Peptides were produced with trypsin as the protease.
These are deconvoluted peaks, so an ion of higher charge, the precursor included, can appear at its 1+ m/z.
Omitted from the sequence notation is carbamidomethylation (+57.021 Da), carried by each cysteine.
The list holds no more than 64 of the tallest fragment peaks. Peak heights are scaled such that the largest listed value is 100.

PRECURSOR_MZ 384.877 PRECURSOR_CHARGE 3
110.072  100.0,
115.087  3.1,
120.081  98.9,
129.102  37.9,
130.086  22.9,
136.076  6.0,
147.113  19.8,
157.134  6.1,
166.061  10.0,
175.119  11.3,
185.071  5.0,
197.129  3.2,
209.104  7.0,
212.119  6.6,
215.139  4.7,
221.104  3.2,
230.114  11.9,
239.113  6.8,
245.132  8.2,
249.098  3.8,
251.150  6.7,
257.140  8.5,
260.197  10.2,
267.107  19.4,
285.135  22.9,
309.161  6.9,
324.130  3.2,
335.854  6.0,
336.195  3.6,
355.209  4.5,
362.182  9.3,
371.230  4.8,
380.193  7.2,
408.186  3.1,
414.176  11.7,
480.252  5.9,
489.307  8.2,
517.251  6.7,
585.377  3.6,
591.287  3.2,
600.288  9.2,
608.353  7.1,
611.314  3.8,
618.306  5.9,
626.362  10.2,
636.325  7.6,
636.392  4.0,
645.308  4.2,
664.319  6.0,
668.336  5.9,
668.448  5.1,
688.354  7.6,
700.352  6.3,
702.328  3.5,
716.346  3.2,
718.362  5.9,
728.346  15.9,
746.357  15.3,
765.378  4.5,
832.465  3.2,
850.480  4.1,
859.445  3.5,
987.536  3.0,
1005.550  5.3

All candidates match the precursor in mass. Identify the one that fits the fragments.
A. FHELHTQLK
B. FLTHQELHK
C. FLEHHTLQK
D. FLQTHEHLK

A; FHELHTQLK. Matched b and y ion counts: 9 for A, 2 for B, 6 for C and 3 for D.

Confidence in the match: 0.99
Annotation: imm. H = 110.072 | imm. F = 120.081 | y1-H2O = 129.102 | y1-NH3 = 130.086 | y1 = 147.113 | int HT-H2O = 221.104 | int TQ = 230.114 | int HT = 239.113 | int HE-H2O = 249.098 | int LH = 251.150 | a2 = 257.140 | y2 = 260.197 | int HE = 267.107 | b2 = 285.135 | y8^3 = 335.854 | int HEL-H2O = 362.182 | y3-NH3 = 371.230 | int HEL = 380.193 | b3 = 414.176 | y4 = 489.307 | int HELH = 517.251 | y5-H2O = 608.353 | y5 = 626.362 | a5 = 636.325 | b5 = 664.319 | b6 = 765.378 | y7-H2O = 850.480 | y8-H2O = 987.536 | y8 = 1005.550